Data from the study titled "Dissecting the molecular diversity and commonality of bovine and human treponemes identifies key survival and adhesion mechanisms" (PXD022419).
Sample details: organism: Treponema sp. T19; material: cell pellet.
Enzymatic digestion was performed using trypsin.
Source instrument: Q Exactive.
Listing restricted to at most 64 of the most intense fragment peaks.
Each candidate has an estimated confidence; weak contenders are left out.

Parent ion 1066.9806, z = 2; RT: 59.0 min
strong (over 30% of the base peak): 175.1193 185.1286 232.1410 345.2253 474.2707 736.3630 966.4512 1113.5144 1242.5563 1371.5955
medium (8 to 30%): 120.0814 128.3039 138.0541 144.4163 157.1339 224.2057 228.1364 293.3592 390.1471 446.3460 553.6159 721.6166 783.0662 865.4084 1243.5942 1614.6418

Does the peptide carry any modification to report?
Affirmative: oxidation on M5.

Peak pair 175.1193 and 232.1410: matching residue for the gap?
The separation is 57.0217, consistent with glycine (G) at residue mass 57.0215.

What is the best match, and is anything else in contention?
IASTM[Oxidation]NQEEFTEFDELGR
Probability: 0.99
Next best: none found

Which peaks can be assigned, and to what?
175.12 [y1], 232.14 [y2], 345.23 [y3], 474.27 [y4], 736.36 [y6], 865.41 [y7], 966.45 [y8], 1113.51 [y9], 1242.56 [y10], 1371.60 [y11], 185.13 [b2], 157.13 [a2], 390.15 [int M[Oxidation]NQ], 120.08 [imm F]

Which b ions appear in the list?
b2.

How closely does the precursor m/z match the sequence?
The deviation from the calculated m/z of 1066.9757 is +4.6 ppm.

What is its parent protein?
Chemotaxis phosphatase CheX-like domain-containing protein (HMPREF9195_02114, A0AA87NPF9, Treponema medium), residues 68 to 85.

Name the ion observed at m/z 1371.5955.
Ion y11 is the peak at m/z 1371.5955: the last 11 residues (EEFTEFDELGR), charge 1+.